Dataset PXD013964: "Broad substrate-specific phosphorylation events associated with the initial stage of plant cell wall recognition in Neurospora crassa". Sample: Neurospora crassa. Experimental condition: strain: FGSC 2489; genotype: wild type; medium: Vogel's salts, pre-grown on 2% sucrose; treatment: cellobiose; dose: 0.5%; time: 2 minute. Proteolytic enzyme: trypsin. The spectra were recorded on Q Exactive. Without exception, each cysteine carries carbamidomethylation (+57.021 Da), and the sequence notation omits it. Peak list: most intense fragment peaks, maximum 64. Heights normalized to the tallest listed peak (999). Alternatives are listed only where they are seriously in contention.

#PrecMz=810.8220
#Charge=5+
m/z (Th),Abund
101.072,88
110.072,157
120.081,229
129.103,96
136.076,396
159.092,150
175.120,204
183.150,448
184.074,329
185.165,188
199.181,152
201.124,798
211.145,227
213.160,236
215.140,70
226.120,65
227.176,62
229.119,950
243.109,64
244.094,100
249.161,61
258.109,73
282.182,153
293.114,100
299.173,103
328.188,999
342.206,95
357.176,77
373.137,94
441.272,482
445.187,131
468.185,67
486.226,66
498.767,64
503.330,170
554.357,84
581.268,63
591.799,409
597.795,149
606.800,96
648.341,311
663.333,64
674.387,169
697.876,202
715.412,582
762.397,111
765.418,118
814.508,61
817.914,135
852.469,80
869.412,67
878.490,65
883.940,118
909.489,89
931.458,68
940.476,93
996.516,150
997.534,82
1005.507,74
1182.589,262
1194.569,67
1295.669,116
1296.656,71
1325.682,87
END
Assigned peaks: {"175.120": "y1 +R", "503.330": "y4 +TVK", "715.412": "y6 +PD", "852.469": "y7 +H", "909.489": "y8 +G", "996.516": "y9 +S", "498.767": "y9²⁺", "1182.589": "y11 +GE", "591.799": "y11²⁺", "1295.669": "y12 +I", "648.341": "y12²⁺", "697.876": "y13²⁺ +V", "762.397": "y14²⁺ +E", "883.940": "y16²⁺ +DQ", "940.476": "y17²⁺ +L", "229.119": "b2 +DL", "328.188": "b3 +V", "441.272": "b4 +L", "554.357": "b5 +I", "817.914": "y15-NH3²⁺", "201.124": "a2", "183.150": "internal IP-CO", "185.165": "internal LV-CO", "199.181": "internal LI-CO", "211.145": "internal IP", "213.160": "internal LV", "215.140": "internal TL", "227.176": "internal LI", "244.094": "internal DQ", "258.109": "internal QE", "282.182": "internal PIA", "293.114": "internal YE", "342.206": "internal EVI", "357.176": "internal LDQ", "373.137": "internal DQE", "101.072": "imm(Q)", "110.072": "imm(H)", "120.081": "imm(F)", "136.076": "imm(Y)"}
Suggested sequence: DLVLIPIAFTSDHIETLYELDQEVIGESGHPDTVKR, probability 90%
Modifications: none; Calculated mass: 4049.0633 Da; Error: +2.5 ppm; Intensity explained: 79%; Protein match: Ferrochelatase (NCU08291, Q7SA94); Location: 326-361; Taxon: Neurospora crassa; Observed mass: 4049.074 Da; Order not fixed by the main ion series: D1-L2, P6-E19, D21-Q22, G26-E27, P31-D32, T33-K35